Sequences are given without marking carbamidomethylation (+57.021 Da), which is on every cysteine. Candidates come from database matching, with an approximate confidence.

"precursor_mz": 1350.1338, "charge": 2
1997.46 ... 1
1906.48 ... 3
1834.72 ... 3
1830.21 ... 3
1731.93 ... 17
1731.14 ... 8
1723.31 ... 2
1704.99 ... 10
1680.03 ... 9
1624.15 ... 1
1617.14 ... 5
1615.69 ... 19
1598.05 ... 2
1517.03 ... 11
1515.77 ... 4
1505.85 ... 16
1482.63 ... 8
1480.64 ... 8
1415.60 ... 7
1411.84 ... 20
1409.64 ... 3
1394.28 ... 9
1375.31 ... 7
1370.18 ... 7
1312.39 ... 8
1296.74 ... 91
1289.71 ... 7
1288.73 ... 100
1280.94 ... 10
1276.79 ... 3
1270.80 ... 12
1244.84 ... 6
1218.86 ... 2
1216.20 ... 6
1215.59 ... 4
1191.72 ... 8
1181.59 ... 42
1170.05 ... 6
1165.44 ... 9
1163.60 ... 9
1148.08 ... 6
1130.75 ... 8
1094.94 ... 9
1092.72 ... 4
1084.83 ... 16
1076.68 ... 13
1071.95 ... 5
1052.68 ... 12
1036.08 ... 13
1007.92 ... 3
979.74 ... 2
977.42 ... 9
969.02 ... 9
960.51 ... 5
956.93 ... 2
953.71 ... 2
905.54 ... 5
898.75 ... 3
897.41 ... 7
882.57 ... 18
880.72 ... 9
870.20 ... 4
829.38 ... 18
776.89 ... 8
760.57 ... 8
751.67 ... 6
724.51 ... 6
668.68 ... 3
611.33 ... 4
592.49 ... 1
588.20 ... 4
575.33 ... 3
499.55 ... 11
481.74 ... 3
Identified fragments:
977.42,y8+
1076.68,y9+
1191.72,y10+
1288.73,y11+
1517.03,y13+
1615.69,y14+
1731.14,y15+
1036.08,y19++
1084.83,b11+
1411.84,b14+
960.51,y8-NH3+
1270.80,y11-H2O+
1598.05,y14-H2O+
611.33,b6-H2O+
1704.99,b17-H2O+
1289.71,y11+ 13C
Peptide call: LEGDLTGPSVDVEVPDVELECP[Oxidation]DAK
Confidence in the match: 0.35
Alternatives: none of these, 0.65
Observed mass: 2698.253 Da

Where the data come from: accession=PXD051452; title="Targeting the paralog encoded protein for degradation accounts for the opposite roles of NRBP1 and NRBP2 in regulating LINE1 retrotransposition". The sample material stems from Homo sapiens. Recorded for this sample: strain: MCF-7; material: cells; extract: immunoprecipitate, in-gel trypsin digest. Digestion was done with trypsin. Fragments were measured at unit resolution, so match them within 0.5 m/z.